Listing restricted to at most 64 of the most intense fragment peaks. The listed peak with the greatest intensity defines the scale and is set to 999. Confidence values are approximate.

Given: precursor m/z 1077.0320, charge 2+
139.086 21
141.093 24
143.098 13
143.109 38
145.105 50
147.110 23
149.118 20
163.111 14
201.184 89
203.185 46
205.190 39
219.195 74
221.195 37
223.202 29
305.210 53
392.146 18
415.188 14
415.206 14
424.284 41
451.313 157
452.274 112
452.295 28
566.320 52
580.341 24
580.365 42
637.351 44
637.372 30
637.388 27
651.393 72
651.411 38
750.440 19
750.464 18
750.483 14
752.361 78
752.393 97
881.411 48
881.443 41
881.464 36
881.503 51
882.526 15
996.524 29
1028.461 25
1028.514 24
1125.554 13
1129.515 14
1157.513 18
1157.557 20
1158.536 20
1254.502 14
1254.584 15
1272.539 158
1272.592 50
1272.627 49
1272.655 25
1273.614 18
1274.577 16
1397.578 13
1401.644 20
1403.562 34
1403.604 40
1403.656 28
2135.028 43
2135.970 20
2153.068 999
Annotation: 451.313: y1+ +K[iTRAQ8plex], 580.365: y2+ +E, 651.393: y3+ +A, 750.464: y4+ +V, 881.503: y5+ +M, 996.524: y6+ +D, 1125.554: y7+ +E, 1272.655: y8+ +F, 452.274: b1+ +[iTRAQ8plex]-F, 566.320: b2+ +N, 637.351: b3+ +A, 752.393: b4+ +D, 881.443: b5+ +E, 1028.514: b6+ +F, 1157.557: b7+ +E, 1272.592: b8+ +D, 1403.604: b9+ +M, 424.284: a1+, 2153.068: precursor+, 392.146: internal-DEF, 305.210: cleaved tag
Possible sequences:
- [iTRAQ8plex]-FNADEFEDMVAEK[iTRAQ8plex]: 99%
PTMs: an iTRAQ 8-plex tag on the N-terminus and an iTRAQ 8-plex tag on K13
Elemental formula: C81[13C]14H145N21[15N]2O31S
Precursor mass error: -5.3 ppm
Bonds covered: 12 of 12
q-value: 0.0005
Protein match: Ribosomal protein L10e/L16 domain-containing protein (RPL10, A0ABI7VUF4)
Position in protein: 176-188
Organism: Felis catus
Residues the ladder does not order: none

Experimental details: The sample was prepared from Felis catus. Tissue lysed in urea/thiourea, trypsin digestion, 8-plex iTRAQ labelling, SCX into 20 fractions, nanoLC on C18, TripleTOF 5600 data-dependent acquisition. The sample: time: 7 days post-infection. Enzyme used for proteolysis: trypsin. MS used: TripleTOF 5600.